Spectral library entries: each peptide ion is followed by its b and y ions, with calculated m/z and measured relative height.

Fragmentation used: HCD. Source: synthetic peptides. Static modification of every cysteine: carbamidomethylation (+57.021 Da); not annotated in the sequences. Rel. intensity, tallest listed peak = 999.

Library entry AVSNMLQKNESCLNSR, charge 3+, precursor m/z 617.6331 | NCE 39
171.113 585 b2
175.119 999 y1
258.145 197 b3
262.151 240 y2
376.194 269 y3
489.278 311 y4
554.264 217 y9^2+
618.294 256 y10^2+
649.309 408 y5
736.341 575 y6
744.371 102 b7
865.383 400 y7
979.426 919 y8
1107.521 451 y9
1115.551 190 b10
1235.580 267 y10

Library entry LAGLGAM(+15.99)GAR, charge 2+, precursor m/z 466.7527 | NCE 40
175.119 828 y1
185.128 999 b2
242.150 942 b3
246.156 33 y2
261.129 101 y5^2+
289.639 44 y6^2+
303.178 243 y3
346.181 48 y7^2+
450.213 151 y4
521.250 174 y5
578.271 931 y6
691.356 85 y7
748.377 340 y8
819.414 240 y9

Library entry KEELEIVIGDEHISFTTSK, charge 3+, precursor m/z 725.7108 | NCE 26
147.113 231 y1
234.145 274 y2
258.145 153 b2
335.193 174 y3
387.187 156 b3
421.237 71 b7^2+
436.240 164 y4
460.745 459 y8^2+
500.271 140 b4
525.267 708 y9^2+
563.803 32 b10^2+
582.780 112 y10^2+
583.309 203 y5
611.291 530 y11^2+
629.314 247 b5
667.833 514 y12^2+
670.341 999 y6
696.854 824 b12^2+
717.367 546 y13^2+
742.398 538 b6
753.396 472 b13^2+
773.909 415 y14^2+
783.425 599 y7
796.912 99 b14^2+
838.430 315 y15^2+
841.467 616 b7
870.446 59 b15^2+
894.973 262 y16^2+
920.484 235 y8
920.970 71 b16^2+
959.494 444 y17^2+
971.494 74 b17^2+
1015.010 151 b18^2+
1024.015 641 y18^2+
1049.526 78 y9
1126.599 328 b10
1164.553 100 y10
1221.575 470 y11
1255.642 210 b11
1334.659 235 y12
1433.727 104 y13

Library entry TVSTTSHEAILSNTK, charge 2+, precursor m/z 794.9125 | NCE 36
147.113 402 y1
201.123 999 b2
248.160 522 y2
362.203 384 y3
389.203 168 b4
449.235 861 y4
506.775 166 y9^2+
562.320 610 y5
651.338 186 y12^2+
675.404 232 y6
694.854 251 y13^2+
746.441 480 y7
843.384 261 b8
875.483 397 y8
914.421 602 b9
1012.542 253 y9
1027.505 537 b10
1099.574 228 y10
1200.622 215 y11
1388.702 376 y13

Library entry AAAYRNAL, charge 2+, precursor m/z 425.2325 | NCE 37
132.102 140 y1
143.081 703 b2
203.139 37 y2
214.119 59 b3
317.182 24 y3
324.167 6 b6^2+
377.182 3 b4
473.283 196 y4
533.283 52 b5
636.346 528 y5
647.326 130 b6
707.383 999 y6
718.363 22 b7
778.421 267 y7

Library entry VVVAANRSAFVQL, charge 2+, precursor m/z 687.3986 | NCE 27
132.102 40 y1
199.144 743 b2
260.160 553 y2
298.213 236 b3
359.229 129 y3
369.250 87 b4
399.235 12 b8^2+
434.754 67 b9^2+
440.287 35 b5
506.297 44 y4
508.288 188 b10^2+
554.330 5 b6
557.822 81 b11^2+
588.330 17 y11^2+
621.851 33 b12^2+
664.366 5 y6
710.431 68 b7
797.463 53 b8
820.468 23 y7
868.500 341 b9
934.510 140 y8
1005.548 205 y9
1015.568 705 b10
1076.585 323 y10
1114.637 999 b11
1175.653 383 y11
1242.695 47 b12
1274.722 10 y12

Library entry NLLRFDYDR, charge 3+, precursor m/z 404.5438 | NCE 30
175.119 276 y1
227.108 24 y3^2+
228.134 20 b2
290.146 127 y2
358.156 8 y5^2+
436.206 368 y6^2+
453.209 267 y3
492.749 999 y7^2+
549.291 203 y8^2+
568.236 74 y4
715.305 126 y5

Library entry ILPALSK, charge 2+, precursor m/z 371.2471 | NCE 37
147.113 349 y1
227.175 126 b2
234.145 999 y2
258.163 208 y5^2+
347.229 456 y3
418.266 454 y4
515.319 498 y5
628.403 19 y6

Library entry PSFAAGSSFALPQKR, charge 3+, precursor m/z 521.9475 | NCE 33
175.119 300 y1
185.092 245 b2
216.140 23 y3^2+
264.666 168 y4^2+
321.208 50 y5^2+
332.160 70 b3
356.727 24 y6^2+
403.198 77 b4
430.261 61 y7^2+
431.272 38 y3
473.777 50 y8^2+
474.235 40 b5
517.293 45 y9^2+
528.325 999 y4
545.804 116 y10^2+
581.322 197 y11^2+
616.841 223 y12^2+
641.409 194 y5
690.375 189 y13^2+
705.320 52 b8
712.446 255 y6
733.891 229 y14^2+
852.389 44 b9
859.515 126 y7
923.426 43 b10
946.547 98 y8
1033.579 41 y9
1090.600 93 y10
1161.637 35 y11

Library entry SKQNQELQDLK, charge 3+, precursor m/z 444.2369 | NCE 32
147.113 790 y1
216.134 362 b2
229.622 92 b4^2+
260.197 866 y2
293.651 161 b5^2+
308.687 106 y5^2+
344.193 190 b3
375.224 357 y3
458.236 310 b4
503.282 675 y4
586.294 208 b5
616.366 999 y5
715.337 237 b6
745.409 332 y6

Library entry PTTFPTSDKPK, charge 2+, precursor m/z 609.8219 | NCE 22
199.108 233 b2
244.166 174 y2
300.155 142 b3
372.261 140 y3
386.714 58 y7^2+
447.224 323 b4
487.287 33 y4
510.772 209 y9^2+
561.295 166 y10^2+
675.367 50 y6
772.420 999 y7
847.383 122 b8
919.488 186 y8
975.478 110 b9
1020.536 390 y9
1121.584 115 y10

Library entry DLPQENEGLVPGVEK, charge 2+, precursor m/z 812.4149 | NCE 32
147.113 39 y1
229.118 30 b2
276.155 99 y2
326.171 10 b3
375.224 23 y3
432.245 44 y4
454.230 8 b4
529.298 999 y5
583.272 12 b5
628.366 110 y6
649.833 8 y12^2+
697.315 5 b6
698.359 329 y13^2+
798.472 103 y8
826.358 7 b7
883.379 9 b8
927.515 39 y9
996.463 14 b9
1041.557 79 y10
1095.532 11 b10
1170.600 94 y11
1249.606 6 b12
1298.659 23 y12
1395.711 26 y13

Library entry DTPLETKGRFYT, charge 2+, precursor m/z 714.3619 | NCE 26
120.066 6 y1
217.082 35 b2
283.129 13 y2
314.135 20 b3
427.219 23 b4
499.767 12 b9^2+
501.256 17 y8^2+
556.261 33 b5
557.798 17 y9^2+
573.301 35 b10^2+
586.298 10 y4
606.325 999 y10^2+
643.320 87 y5
654.833 101 b11^2+
656.848 314 y11^2+
771.415 57 y6
872.462 132 y7
998.527 10 b9
1001.505 87 y8
1114.589 27 y9
1211.642 56 y10